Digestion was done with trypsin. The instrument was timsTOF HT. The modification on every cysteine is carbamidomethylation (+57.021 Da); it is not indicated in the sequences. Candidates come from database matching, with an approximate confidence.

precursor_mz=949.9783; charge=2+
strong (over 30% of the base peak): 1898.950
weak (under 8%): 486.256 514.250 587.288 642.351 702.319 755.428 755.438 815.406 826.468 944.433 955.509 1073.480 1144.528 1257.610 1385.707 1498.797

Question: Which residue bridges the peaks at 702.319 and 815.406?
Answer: Gap 113.087: leucine or isoleucine (L/I), residue mass 113.084.

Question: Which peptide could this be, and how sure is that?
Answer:
- AAEELKIAEQ[Deamidated]LDSNNPR - confident, 99%

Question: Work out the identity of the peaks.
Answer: a5 = 486.256, b5 = 514.250, y5 = 587.288, b6 = 642.351, y6 = 702.319, b7 = 755.428, y7 = 815.406, b8 = 826.468, y8 = 944.433, b9 = 955.509, y9 = 1073.480, y10 = 1144.528, y11 = 1257.610, y12 = 1385.707, y13 = 1498.797, precursor = 1898.950

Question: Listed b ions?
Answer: b5, b6, b7, b8 and b9.